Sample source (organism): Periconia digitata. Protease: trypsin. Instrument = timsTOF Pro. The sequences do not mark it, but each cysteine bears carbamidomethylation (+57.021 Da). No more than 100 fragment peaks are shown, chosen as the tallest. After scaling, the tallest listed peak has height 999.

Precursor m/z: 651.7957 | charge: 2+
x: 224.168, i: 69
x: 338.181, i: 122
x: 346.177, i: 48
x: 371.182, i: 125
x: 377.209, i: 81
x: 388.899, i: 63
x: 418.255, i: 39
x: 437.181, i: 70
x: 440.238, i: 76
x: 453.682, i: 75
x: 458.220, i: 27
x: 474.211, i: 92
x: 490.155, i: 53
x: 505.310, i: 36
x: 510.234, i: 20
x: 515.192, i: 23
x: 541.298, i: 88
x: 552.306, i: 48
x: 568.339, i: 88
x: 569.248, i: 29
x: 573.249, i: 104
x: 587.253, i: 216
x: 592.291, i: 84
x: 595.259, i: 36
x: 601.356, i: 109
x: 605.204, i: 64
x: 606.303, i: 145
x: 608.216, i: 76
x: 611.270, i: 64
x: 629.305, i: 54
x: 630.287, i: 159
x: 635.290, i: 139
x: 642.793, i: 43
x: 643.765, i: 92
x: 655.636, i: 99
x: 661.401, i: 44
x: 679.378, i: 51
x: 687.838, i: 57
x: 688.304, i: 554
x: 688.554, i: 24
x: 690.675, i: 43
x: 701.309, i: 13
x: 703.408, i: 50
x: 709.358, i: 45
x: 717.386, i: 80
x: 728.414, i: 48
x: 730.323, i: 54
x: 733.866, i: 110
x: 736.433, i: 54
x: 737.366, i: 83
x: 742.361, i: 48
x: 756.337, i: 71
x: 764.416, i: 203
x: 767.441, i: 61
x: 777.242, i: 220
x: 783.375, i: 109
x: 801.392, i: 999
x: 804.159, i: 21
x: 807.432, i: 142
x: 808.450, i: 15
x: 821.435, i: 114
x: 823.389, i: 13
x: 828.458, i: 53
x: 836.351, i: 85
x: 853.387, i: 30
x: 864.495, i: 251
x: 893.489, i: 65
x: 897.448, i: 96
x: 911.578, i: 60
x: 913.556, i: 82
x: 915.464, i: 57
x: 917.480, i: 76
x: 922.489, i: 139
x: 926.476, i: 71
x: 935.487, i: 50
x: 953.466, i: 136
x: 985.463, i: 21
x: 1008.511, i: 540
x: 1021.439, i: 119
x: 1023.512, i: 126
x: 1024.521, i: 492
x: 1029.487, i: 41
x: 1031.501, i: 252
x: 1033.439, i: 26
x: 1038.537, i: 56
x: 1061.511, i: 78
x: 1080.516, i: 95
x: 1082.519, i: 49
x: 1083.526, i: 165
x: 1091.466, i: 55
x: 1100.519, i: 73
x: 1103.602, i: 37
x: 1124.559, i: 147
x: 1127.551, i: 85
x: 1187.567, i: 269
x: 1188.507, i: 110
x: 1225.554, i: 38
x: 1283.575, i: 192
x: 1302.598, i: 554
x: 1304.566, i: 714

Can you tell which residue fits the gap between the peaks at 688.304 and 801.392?
Between the peaks lies a gap of 113.088, matching leucine or isoleucine (L/I), for which the residue mass is 113.084.

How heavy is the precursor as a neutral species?
1301.577 Da, found by subtracting 1.00728 from the m/z and multiplying the difference by 2.

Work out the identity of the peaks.
587.253 y5; 688.304 y6 +T; 801.392 y7 +I; 1029.487 y9 +DI; 1100.519 y10 +A; 853.387 b8; 1023.512 b10 +VA; 1124.559 b11 +T; 569.248 y5-H2O; 783.375 y7-H2O; 1082.519 y10-H2O; 642.793 parent-H2O++; 1302.598 parent; 338.181 int THV

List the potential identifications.
SDADIITHVATC [confident]

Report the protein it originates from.
Phosphatidylserine decarboxylase proenzyme 2 (PSD2, A0A9W4XWJ3), residues 683 to 694.

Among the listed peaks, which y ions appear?
y5, y6, y7, y9 and y10.

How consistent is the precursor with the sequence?
Expected m/z 651.8034; deviation -11.8 ppm.

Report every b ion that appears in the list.
b8, b10 and b11.